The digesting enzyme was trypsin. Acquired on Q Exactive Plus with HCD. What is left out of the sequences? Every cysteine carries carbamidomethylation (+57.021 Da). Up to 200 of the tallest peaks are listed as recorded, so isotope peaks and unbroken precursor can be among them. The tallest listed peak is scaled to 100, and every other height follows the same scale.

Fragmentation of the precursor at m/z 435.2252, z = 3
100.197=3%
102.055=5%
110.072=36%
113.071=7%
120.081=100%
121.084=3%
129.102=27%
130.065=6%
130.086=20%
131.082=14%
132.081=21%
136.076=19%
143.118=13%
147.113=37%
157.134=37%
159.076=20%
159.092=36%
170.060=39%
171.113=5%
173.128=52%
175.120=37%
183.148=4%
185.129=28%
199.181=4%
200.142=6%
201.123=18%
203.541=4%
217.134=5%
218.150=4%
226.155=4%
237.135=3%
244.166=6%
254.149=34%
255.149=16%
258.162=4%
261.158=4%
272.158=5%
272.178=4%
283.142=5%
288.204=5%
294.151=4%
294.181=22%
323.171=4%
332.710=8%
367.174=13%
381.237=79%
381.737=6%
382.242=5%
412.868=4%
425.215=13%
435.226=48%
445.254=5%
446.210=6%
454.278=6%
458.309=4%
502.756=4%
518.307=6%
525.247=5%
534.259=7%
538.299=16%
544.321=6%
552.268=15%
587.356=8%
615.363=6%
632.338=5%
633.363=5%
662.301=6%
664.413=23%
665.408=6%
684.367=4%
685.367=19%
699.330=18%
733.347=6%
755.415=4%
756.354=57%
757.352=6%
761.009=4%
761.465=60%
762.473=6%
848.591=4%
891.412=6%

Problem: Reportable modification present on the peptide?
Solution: No modification to report.

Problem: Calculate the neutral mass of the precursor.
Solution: 1302.654 Da, which is the difference m/z − 1.00728 multiplied by 3.

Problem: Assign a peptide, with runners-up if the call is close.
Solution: WLLSAAHCFAK
Confidence: very strong, 99%

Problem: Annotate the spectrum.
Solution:
110.07,H immonium
120.08,F immonium
121.08,F immonium 13C
129.10,y1-H2O
130.09,y1-NH3
147.11,y1
159.09,W immonium
201.12,y2-NH3
218.15,y2
254.15,LSA-H2O internal
272.16,LSA internal
272.18,a2
367.17,y6++
435.23,precursor+++
446.21,y8++
502.76,y9++
525.25,y4
662.30,y5
733.35,y6
891.41,y8

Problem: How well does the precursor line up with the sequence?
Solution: m/z (calc) = 435.2254; error = -0.4 ppm.

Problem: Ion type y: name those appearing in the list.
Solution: y1, y2, y4, y5, y6, y8 and y9.